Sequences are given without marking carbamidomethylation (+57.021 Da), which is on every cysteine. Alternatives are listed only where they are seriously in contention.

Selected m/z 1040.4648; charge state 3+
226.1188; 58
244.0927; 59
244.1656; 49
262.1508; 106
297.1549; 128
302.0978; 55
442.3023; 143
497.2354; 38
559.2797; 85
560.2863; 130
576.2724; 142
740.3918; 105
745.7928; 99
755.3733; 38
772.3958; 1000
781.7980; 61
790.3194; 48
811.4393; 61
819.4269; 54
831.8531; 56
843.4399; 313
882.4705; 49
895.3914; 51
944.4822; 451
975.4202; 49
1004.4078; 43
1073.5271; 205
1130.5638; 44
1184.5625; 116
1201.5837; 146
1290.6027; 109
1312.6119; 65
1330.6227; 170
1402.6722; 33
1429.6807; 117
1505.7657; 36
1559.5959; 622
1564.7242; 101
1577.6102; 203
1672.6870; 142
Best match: DENEIEHHNEENSLVEQETAPVGQESR [0.90]
PTMs: none | Error: +0.5 ppm | Bond coverage: 12 of 26 | Residues the ladder does not order: D1-H8, N9-N12, P21-V22, G23-E25, S26-R27
Peak identities:
226.1188; 58 none
244.0927; 59 int EN
244.1656; 49 none
262.1508; 106 y2
297.1549; 128 none
302.0978; 55 none
442.3023; 143 none
497.2354; 38 none
559.2797; 85 none
560.2863; 130 none
576.2724; 142 y5
740.3918; 105 none
745.7928; 99 b12^2+
755.3733; 38 y7-NH3
772.3958; 1000 y7
781.7980; 61 none
790.3194; 48 none
811.4393; 61 none
819.4269; 54 none
831.8531; 56 none
843.4399; 313 y8
882.4705; 49 none
895.3914; 51 b15^2+
944.4822; 451 y9
975.4202; 49 none
1004.4078; 43 b8
1073.5271; 205 y10
1130.5638; 44 none
1184.5625; 116 y11-NH3
1201.5837; 146 y11
1290.6027; 109 none
1312.6119; 65 y12-H2O
1330.6227; 170 y12
1402.6722; 33 none
1429.6807; 117 y13
1505.7657; 36 none
1559.5959; 622 b13-H2O
1564.7242; 101 none
1577.6102; 203 b13
1672.6870; 142 b14-H2O

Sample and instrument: Proteomics-type runs of Bacillus samples. Recorded for this sample: organism: Bacillus sp. Digestion was done with trypsin.